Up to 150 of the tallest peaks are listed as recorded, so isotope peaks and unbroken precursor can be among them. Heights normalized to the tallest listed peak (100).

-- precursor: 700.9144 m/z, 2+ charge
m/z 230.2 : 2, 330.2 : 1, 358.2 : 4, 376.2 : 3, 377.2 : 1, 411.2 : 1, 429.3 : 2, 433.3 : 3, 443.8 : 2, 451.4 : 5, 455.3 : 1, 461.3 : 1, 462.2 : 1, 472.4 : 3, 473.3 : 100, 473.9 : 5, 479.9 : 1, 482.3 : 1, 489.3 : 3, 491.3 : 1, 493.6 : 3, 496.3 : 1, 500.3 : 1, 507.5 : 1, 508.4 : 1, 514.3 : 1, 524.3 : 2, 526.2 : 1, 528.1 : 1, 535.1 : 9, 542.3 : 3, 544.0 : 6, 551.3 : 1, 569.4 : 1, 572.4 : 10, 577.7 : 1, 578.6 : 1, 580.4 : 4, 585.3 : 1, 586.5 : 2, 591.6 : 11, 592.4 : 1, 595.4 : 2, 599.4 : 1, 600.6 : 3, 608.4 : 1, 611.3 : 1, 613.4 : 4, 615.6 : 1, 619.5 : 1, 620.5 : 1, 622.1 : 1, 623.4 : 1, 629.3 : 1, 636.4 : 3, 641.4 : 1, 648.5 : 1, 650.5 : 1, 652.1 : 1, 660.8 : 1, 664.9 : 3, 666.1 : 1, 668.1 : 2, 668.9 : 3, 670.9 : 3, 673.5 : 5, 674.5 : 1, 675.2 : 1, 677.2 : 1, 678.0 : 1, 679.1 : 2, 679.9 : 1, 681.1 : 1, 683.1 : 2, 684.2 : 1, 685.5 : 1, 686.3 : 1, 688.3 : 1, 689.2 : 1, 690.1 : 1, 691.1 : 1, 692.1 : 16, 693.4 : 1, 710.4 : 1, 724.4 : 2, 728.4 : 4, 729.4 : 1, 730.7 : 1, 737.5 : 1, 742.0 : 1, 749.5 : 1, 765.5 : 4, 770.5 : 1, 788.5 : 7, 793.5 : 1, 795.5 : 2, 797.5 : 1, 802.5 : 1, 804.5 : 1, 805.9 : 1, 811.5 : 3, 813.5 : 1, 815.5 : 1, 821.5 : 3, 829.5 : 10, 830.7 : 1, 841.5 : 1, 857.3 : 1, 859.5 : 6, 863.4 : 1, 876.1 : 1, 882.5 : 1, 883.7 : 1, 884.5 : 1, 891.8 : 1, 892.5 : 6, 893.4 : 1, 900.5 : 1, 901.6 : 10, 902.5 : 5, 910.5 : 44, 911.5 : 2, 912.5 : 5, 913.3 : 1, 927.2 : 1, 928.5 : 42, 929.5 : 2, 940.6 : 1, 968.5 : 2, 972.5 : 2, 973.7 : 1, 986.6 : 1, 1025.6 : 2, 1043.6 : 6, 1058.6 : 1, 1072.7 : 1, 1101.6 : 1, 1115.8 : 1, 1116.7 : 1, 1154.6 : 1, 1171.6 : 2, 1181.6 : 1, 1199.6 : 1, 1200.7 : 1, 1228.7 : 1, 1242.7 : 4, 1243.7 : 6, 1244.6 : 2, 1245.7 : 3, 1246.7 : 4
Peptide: SLVEIADTVPK(+229.16) 99%
Monoisotopic mass: 1399.8125 Da
Error: +1.2 ppm
Share of listed intensity explained: 56%
Bonds covered: 6 of 10
Neutral mass: 1399.814 Da
Residues whose order the peaks leave open: S1-I5
What each peak is:
358.2 → y1-H2O
376.2 → y1
377.2 → y1 13C
473.3 → y2
542.3 → b5
572.4 → y3
595.4 → b6-H2O
613.4 → b6
673.5 → y4
674.5 → y4 13C
692.1 → p-H2O²⁺
728.4 → b7
729.4 → b7 13C
788.5 → y5
811.5 → b8-H2O
829.5 → b8
830.7 → b8 13C
859.5 → y6
910.5 → b9-H2O
911.5 → b9-H2O 13C
928.5 → b9
929.5 → b9 13C

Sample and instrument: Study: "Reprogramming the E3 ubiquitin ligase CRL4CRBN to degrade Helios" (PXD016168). Source organism: Homo sapiens. Digestion protease: trypsin. The instrument was Orbitrap Fusion Lumos, and the fragmentation method was CID. The fragment scans are low resolution (about ±0.5 m/z).